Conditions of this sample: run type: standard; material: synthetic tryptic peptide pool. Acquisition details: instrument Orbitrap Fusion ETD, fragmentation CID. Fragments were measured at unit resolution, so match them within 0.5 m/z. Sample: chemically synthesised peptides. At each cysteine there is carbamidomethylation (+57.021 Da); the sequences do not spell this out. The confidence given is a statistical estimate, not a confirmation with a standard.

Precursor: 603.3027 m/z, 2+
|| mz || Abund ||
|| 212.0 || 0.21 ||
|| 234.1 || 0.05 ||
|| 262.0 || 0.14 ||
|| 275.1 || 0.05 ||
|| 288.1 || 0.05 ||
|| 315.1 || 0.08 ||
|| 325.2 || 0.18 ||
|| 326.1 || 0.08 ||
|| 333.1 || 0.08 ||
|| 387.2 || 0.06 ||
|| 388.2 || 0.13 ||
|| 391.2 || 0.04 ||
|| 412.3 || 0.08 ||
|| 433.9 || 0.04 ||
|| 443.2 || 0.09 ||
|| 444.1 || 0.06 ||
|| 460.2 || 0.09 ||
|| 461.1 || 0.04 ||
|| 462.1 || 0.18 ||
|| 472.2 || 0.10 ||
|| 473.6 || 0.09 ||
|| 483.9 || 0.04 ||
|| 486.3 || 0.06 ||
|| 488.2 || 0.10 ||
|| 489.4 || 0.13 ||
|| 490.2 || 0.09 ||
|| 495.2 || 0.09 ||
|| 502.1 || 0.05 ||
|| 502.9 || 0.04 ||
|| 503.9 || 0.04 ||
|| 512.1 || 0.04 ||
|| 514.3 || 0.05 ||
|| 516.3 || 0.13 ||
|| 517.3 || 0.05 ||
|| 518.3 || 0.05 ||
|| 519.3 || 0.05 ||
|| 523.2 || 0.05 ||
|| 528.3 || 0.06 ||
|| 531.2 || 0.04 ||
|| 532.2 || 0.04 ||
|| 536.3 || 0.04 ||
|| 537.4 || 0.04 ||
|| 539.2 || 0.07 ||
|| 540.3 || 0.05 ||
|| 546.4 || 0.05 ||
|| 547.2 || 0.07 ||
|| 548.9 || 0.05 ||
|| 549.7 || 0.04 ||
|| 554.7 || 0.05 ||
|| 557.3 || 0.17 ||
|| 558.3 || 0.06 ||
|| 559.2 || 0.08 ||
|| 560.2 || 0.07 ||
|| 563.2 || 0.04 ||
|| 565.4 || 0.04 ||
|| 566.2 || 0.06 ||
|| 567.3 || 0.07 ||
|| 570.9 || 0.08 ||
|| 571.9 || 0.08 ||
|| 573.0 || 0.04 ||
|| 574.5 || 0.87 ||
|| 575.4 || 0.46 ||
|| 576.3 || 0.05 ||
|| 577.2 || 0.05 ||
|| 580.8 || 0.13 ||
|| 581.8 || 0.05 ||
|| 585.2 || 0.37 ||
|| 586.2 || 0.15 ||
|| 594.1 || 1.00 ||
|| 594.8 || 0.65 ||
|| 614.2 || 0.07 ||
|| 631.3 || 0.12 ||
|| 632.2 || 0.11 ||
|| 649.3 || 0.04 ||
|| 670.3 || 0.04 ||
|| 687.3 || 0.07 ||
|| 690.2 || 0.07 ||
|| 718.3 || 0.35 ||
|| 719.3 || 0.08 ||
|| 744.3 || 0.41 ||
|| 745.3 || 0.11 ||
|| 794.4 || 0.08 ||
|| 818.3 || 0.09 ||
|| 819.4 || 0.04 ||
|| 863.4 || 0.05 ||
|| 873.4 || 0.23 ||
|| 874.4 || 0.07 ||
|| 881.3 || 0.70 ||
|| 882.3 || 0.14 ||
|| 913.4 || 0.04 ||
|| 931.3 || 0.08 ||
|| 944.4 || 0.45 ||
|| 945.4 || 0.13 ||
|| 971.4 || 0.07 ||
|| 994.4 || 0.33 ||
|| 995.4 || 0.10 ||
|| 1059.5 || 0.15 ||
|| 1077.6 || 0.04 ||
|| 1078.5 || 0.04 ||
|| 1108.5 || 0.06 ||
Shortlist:
#1 CTAEGLWLQK | 0.99
Modifications: only the fixed ones; Formula: C53H84N14O16S; Precursor mass error: -0.2 ppm; Matched intensity: 31%; Backbone bonds with an ion: 7 of 9; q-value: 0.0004; Observed mass: 1204.591 Da; Specificity: one end was not made by the enzyme; Residues whose order the peaks leave open: C1-T2, L6-W7
Fragment assignments: 262.0 b2+ | 275.1 y2+ | 315.1 b3-H2O+ | 333.1 b3+ | 388.2 y3+ | 462.1 b4+ | 557.3 y4-NH3+ | 558.3 y4-NH3+ iso1 | 594.1 parent-H2O++ | 614.2 b6-H2O+ | 687.3 y5+ | 744.3 y6+ | 745.3 y6+ iso1 | 818.3 b7+ | 819.4 b7+ iso1 | 873.4 y7+ | 874.4 y7+ iso1 | 913.4 b8-H2O+ | 931.3 b8+ | 944.4 y8+ | 945.4 y8+ iso1 | 1059.5 b9+